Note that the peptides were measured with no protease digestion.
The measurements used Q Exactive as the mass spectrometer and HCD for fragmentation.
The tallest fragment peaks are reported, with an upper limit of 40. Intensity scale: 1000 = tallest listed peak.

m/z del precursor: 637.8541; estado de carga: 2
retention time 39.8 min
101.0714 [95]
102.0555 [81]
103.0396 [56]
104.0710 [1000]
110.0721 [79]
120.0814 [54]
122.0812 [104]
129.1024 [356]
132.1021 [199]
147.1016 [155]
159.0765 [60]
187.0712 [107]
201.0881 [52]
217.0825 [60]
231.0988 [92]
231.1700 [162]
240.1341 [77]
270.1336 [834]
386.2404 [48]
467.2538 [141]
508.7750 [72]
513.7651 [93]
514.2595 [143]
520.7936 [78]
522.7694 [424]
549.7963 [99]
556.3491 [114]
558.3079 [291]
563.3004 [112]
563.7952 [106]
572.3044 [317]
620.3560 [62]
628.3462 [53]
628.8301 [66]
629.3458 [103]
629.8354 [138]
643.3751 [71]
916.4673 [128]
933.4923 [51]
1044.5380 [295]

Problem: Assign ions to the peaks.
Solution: immonium Q = 101.0714 | immonium E = 102.0555 | y1 = 132.1021 | y2 = 231.1700 | b2-H2O = 240.1341 | b3 = 386.2404 | b10-H2O^2 = 513.7651 | b10-NH3^2 = 514.2595 | b10^2 = 522.7694 | b5 = 556.3491 | b11-H2O^2 = 563.3004 | b11-NH3^2 = 563.7952 | b11^2 = 572.3044 | parent-NH3^2 = 629.3458 | b6 = 643.3751 | b9 = 916.4673 | b10 = 1044.5380

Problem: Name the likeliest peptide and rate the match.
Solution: KEKGLSSGEQVL - confident